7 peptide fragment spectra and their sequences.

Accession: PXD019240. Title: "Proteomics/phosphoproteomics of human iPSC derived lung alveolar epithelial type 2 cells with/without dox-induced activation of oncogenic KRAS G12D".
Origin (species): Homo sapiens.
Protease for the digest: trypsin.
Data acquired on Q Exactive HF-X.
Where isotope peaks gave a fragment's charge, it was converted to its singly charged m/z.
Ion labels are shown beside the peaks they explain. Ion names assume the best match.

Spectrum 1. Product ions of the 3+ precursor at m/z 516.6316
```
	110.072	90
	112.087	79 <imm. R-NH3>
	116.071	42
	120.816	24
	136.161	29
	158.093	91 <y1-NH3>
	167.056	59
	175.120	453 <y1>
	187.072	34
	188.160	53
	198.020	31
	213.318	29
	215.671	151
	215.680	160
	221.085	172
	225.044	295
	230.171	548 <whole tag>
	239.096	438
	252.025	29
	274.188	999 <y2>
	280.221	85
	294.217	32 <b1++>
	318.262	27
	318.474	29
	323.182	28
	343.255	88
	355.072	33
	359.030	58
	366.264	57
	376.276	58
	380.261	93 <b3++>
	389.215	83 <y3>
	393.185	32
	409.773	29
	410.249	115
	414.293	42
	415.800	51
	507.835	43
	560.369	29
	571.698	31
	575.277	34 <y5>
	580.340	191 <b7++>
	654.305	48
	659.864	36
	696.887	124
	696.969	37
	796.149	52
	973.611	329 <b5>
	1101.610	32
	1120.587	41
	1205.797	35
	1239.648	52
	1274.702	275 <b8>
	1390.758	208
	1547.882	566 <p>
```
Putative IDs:
#1 [TMT6plex]-K[TMT6plex]ATVDADDVR | secure
Calculated monoisotopic mass: 1546.8721 Da
Error: +0.6 ppm

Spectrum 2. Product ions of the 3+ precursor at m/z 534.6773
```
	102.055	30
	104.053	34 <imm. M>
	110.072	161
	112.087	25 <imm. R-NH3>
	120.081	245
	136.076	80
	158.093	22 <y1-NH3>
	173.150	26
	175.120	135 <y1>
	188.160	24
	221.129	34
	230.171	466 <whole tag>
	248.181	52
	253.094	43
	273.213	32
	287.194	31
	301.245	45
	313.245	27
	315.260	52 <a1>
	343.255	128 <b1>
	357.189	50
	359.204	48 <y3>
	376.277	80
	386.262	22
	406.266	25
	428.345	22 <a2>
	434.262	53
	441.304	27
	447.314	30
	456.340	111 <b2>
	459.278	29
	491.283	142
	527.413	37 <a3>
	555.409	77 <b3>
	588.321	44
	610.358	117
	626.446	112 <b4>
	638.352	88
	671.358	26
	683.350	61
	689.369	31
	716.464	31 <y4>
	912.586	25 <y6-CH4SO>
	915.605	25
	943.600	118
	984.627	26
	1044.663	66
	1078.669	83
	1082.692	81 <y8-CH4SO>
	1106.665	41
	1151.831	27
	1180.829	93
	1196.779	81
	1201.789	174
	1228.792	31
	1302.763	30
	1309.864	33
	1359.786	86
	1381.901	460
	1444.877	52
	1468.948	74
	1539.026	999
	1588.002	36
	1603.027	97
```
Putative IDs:
#1 [TMT6plex]-LIVALM[Oxidation]K[TMT6plex]PSR | probable
Calculated monoisotopic mass: 1601.0104 Da
Error: -0.2 ppm

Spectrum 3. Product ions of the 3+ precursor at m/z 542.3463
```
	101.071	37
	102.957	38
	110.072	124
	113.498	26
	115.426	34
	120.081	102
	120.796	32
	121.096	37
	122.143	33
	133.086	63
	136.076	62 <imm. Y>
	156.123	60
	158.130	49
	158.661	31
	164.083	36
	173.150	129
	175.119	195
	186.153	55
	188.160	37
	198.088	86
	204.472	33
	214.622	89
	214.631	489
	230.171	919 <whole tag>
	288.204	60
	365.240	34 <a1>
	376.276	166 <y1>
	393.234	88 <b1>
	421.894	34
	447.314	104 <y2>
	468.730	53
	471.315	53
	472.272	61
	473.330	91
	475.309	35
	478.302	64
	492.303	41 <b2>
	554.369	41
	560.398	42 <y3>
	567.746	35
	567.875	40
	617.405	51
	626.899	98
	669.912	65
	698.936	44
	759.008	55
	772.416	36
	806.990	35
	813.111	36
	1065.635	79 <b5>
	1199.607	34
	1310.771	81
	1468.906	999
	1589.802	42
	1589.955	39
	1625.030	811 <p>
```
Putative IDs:
#1 [TMT6plex]-YVSK[TMT6plex]ELAK[TMT6plex] | probable
Calculated monoisotopic mass: 1624.0168 Da
Error: +0.1 ppm

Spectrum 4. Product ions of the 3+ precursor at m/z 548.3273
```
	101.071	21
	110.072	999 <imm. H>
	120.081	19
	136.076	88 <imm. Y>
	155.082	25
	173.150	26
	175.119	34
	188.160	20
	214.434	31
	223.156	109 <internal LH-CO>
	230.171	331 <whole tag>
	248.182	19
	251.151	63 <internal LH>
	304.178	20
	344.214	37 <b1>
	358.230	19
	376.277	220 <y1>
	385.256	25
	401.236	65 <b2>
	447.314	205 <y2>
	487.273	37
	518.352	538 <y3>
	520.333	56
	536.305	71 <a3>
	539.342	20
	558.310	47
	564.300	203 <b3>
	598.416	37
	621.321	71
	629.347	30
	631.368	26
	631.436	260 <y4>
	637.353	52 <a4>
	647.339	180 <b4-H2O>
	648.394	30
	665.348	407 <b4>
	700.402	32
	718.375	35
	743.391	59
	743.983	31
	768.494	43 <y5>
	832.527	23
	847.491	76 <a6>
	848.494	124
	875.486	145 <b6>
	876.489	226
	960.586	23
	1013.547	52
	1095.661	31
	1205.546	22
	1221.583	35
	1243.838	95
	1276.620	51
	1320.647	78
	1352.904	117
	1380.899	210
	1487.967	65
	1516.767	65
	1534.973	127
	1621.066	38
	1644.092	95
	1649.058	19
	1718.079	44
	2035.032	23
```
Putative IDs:
#1 [TMT6plex]-NGYTPLHIAAK[TMT6plex] | secure
Calculated monoisotopic mass: 1641.9608 Da
Error: -0.5 ppm

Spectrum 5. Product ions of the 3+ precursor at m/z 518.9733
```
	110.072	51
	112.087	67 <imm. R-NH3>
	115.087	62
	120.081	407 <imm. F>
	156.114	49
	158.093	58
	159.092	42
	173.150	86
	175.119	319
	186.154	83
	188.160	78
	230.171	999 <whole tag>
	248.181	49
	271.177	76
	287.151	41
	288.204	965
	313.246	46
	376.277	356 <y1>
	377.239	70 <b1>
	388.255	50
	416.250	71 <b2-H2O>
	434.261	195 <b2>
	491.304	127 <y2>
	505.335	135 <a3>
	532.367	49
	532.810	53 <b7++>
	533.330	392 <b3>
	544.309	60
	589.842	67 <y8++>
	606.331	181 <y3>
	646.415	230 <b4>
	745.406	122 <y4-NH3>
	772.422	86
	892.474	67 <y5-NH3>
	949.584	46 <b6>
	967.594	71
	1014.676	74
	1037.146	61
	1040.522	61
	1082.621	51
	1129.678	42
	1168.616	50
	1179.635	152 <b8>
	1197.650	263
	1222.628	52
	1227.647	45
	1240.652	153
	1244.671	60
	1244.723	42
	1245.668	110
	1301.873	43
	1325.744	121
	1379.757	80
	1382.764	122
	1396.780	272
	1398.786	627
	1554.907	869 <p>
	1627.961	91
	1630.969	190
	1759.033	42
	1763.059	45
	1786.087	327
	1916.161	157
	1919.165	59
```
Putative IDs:
#1 [TMT6plex]-FGVLFRDDK[TMT6plex] | secure
Calculated monoisotopic mass: 1553.8972 Da
Error: +0.6 ppm

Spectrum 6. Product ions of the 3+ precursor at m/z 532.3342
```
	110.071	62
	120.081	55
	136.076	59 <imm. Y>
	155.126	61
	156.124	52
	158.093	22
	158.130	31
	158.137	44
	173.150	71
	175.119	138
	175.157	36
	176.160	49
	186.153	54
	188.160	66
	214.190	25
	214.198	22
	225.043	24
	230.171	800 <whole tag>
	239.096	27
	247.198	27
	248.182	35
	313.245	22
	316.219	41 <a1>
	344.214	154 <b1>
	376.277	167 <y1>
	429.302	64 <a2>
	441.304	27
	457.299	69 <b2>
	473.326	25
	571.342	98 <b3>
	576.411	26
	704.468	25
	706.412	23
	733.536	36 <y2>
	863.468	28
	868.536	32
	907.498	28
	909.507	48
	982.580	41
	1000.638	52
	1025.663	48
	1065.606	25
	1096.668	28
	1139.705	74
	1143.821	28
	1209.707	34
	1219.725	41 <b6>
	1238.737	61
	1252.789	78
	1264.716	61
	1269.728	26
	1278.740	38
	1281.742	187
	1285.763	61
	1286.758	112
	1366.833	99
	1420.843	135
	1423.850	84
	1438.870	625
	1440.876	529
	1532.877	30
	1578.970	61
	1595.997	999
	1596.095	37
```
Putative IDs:
#1 [TMT6plex]-NLNYQK[TMT6plex]K[TMT6plex] | probable
Calculated monoisotopic mass: 1593.9811 Da
Error: -0.2 ppm

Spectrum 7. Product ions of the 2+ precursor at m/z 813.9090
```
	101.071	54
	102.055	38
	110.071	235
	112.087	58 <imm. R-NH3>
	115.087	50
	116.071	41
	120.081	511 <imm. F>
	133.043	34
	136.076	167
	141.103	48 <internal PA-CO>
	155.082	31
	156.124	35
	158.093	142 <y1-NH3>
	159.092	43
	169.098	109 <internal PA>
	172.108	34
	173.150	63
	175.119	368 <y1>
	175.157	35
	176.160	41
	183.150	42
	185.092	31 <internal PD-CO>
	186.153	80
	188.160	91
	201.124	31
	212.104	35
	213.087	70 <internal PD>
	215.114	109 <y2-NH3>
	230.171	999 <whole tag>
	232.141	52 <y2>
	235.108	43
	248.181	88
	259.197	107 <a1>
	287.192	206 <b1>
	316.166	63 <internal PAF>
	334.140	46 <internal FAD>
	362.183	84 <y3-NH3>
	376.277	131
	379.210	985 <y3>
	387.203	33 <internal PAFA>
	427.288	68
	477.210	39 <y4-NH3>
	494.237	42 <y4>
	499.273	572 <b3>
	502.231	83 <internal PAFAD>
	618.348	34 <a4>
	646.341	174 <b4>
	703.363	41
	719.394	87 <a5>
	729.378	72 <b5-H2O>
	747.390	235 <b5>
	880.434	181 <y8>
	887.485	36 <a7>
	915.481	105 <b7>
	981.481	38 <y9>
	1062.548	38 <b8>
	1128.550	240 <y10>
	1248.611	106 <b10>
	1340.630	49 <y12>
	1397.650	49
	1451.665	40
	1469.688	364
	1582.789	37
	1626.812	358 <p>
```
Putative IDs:
#1 [TMT6plex]-GPDFTPAFADFGR | secure
Calculated monoisotopic mass: 1625.8041 Da
Error: -0.4 ppm